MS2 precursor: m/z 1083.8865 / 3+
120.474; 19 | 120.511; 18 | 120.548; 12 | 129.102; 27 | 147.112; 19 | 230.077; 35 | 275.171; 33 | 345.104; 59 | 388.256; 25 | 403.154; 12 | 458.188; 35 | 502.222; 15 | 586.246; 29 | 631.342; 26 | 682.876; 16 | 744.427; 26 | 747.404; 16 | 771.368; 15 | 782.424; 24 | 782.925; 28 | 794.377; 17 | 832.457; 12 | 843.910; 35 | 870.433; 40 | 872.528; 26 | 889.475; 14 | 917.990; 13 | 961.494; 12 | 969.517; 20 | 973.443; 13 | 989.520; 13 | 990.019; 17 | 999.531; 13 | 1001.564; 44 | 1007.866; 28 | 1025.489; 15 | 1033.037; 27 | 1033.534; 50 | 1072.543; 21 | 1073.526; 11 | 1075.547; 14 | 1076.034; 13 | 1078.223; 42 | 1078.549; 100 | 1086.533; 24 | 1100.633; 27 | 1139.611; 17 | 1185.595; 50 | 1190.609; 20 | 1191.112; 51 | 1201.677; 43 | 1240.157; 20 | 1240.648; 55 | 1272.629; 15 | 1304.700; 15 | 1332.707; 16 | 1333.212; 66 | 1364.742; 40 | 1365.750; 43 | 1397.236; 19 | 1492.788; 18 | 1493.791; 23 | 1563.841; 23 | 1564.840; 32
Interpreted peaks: 147.112 is y1 | 275.171 is y3 | 388.256 is y4 | 631.342 is y6 | 744.427 is y7 | 872.528 is y8 | 1001.564 is y9 | 1100.633 is y10 | 1201.677 is y11 | 1364.742 is y12 | 682.876 is y12 2+ | 1563.841 is y14 | 782.424 is y14 2+ | 989.520 is y19 2+ | 1033.037 is y20 2+ | 1190.609 is y23 2+ | 1240.157 is y24 2+ | 1332.707 is y26 2+ | 230.077 is b2 | 345.104 is b3 | 458.188 is b4 | 586.246 is b5 | 771.368 is b7 | 870.433 is b8 | 973.443 is b9 | 1086.533 is b10 | 1185.595 is b11 | 1272.629 is b12 | 794.377 is b16 2+ | 843.910 is b17 2+ | 129.102 is y1-H2O | 782.925 is y14 2+ 13C | 990.019 is y19 2+ 13C | 1033.534 is y20 2+ 13C | 1191.112 is y23 2+ 13C | 1240.648 is y24 2+ 13C | 1365.750 is y12 13C | 1564.840 is y14 13C
Shortlist:
1) NDDLQGKVCLVSGSGNVAQYTVEKLNELGAK: 0.99
Chemical formula: C138H229N39O49S | Bonds covered: 22 of 30 | Protein match: Glutamate dehydrogenase (Amuc_2051, B2UP90) | Protein positions: 226-256 | Organism: Akkermansia muciniphila | Neutral mass: 3248.638 Da

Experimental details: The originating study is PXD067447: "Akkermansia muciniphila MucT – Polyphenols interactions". Source organism: Akkermansia muciniphila ATCC BAA-835. Sample details: strain: MucT (ATCC BAA-835); material: cells; medium: basal medium; treatment: vehicle control; time: 21 h. The digest was prepared with trypsin. Acquired on Orbitrap Exploris 480 with HCD.